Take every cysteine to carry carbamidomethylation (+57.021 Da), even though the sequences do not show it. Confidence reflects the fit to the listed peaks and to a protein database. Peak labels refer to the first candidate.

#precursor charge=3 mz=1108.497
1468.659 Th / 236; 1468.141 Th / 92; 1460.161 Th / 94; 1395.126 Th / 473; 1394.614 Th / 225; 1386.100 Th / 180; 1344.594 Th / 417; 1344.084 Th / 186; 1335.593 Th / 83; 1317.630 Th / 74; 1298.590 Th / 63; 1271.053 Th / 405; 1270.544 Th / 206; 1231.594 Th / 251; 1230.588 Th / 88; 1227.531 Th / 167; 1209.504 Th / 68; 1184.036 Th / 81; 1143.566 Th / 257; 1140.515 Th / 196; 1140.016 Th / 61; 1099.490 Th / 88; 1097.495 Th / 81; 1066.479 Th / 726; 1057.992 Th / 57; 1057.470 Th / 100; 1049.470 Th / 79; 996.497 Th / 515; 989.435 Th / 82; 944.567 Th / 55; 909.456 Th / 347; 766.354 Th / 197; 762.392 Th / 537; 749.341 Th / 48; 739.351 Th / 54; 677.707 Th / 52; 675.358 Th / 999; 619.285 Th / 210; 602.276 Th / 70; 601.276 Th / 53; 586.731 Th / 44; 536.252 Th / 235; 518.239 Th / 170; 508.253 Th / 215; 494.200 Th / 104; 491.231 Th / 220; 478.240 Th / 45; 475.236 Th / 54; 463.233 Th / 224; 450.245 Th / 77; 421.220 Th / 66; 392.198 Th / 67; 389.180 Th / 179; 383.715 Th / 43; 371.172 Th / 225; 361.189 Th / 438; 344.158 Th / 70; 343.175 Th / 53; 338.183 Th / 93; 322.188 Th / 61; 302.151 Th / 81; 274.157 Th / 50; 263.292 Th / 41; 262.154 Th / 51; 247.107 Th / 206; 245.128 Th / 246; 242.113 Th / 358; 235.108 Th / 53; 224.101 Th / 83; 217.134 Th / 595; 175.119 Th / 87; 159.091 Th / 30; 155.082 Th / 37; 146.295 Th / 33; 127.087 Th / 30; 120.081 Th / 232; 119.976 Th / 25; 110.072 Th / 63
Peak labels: y1 175.119, y2 322.188, y4 450.245, y7 675.358, y7(2+) 338.183, y8 762.392, y9 909.456, y10 996.497, y11 1143.566, y12 1230.588, y13 1317.630, y19(2+) 989.435, y21(2+) 1066.479, y22(2+) 1140.016, y25(2+) 1270.544, y26(2+) 1344.084, y27(2+) 1394.614, y28(2+) 1468.141, b3 242.113, b4 389.180, b5 536.252, y21-H2O(2+) 1057.470, y26-NH3(2+) 1335.593, y27-NH3(2+) 1386.100, b3-H2O 224.101, b4-H2O 371.172, b5-H2O 518.239, b6-H2O 619.285, b7-H2O 766.354, a4 361.189, a5 508.253, int(GP-CO) 127.087, int(GP) 155.082, int(PF-CO) 217.134, int(FS) 235.108, int(PF) 245.128, int(GPF) 302.151, int(PFF) 392.198, int(PGHSD) 494.200, H immonium 110.072, F immonium 120.081, y25(2+) M+1 1271.053, y26(2+) M+1 1344.594, y27(2+) M+1 1395.126
Best match: SGPFFTFSSSFPGHSDFSSSSFSFSPGAGAFR
Conf.: 0.99
Formula: C154H203N37O47 | Calculated mass: 3322.4632 Da | From protein: DnaJ homolog subfamily B member 2 (DNAJB2, P25686) | Residues the ladder does not order: S1-P3, P12-G13, H14-S19, P26-A28, G29-A30

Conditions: The material is from Homo sapiens. Precursor fragmentation: HCD.